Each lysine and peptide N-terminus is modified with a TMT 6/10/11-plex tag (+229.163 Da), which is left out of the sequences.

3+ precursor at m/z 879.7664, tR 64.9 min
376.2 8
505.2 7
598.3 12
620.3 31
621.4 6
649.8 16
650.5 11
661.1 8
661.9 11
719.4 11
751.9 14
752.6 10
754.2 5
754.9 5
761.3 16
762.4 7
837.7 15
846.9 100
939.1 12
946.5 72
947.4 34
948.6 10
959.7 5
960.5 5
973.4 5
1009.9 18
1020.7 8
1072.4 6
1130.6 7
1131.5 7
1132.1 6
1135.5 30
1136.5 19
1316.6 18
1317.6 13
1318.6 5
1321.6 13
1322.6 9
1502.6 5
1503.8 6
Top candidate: GTPLYGQPSWWGDDEVDEK (99%)
Mods: only the fixed ones | Chemical formula: C114[13C]8H175N25[15N]2O38 | Calculated mass: 2636.2800 Da | Intensity explained: 83% | Cleavages seen: 10 of 18 | Species: Homo sapiens
Assignments:
376.2 → y1
505.2 → y2
598.3 → b4
620.3 → y3
621.4 → y3 iso1
649.8 → b10-H2O 2+
661.1 → y9 2+
719.4 → y4
751.9 → b11 2+
754.2 → y10 2+
761.3 → b5
762.4 → b5 iso1
846.9 → y12 2+
939.1 → y14 2+
946.5 → b7
947.4 → b7 iso1
1009.9 → b16 2+
1020.7 → y15 2+
1130.6 → b9
1135.5 → y8
1136.5 → y8 iso1
1316.6 → b10
1317.6 → b10 iso1
1321.6 → y9
1322.6 → y9 iso1
1502.6 → b11
1503.8 → b11 iso1

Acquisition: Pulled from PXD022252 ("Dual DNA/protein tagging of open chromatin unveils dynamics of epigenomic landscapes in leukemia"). The material is from Homo sapiens. Sample conditions: material: nuclear lysate; extract: streptavidin enrichment of biotin-tagged chromatin proteins. The digestion used trypsin. Fragmentation: CID; instrument: LTQ Orbitrap. MS2 resolution: low (0.5 m/z tolerance).